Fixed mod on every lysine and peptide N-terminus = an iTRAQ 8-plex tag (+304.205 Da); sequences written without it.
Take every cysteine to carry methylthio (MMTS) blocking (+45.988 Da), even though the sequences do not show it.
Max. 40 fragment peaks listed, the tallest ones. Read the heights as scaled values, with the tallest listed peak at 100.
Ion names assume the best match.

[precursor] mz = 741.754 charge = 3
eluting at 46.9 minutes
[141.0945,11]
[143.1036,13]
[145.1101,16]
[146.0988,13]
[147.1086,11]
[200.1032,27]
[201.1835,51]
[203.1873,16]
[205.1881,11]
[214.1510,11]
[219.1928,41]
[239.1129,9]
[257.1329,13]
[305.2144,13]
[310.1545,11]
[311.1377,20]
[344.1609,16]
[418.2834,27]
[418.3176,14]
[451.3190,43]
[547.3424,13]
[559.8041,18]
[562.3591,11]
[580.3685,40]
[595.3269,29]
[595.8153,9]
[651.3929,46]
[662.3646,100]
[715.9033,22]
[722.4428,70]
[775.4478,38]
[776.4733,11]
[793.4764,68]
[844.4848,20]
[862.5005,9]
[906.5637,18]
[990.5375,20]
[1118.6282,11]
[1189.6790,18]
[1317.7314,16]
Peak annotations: 451.3190: y1 +K, 580.3685: y2 +E, 651.3929: y3 +A, 722.4428: y4 +A, 793.4764: y5 +A, 906.5637: y6 +L, 547.3424: b2 +IE, 662.3646: b3 +D, 775.4478: b4 +L, 990.5375: b6 +SQ, 562.3591: y2-H2O, 715.9033: y11-H2O++, 844.4848: b5-H2O, 200.1032: int QA, 305.2144: cleaved tag
Interpretation: IEDLSQQAQLAAAEK, probability 99%
Calculated mass: 2222.2368 Da
Explained intensity: 56%
Organism: Homo sapiens

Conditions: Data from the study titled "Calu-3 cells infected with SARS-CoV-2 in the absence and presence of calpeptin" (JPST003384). Sample organism: Homo sapiens. The sample: strain: Calu-3; material: cells. Proteins were subjected to digestion with trypsin. Mass spectrometer: TripleTOF 5600.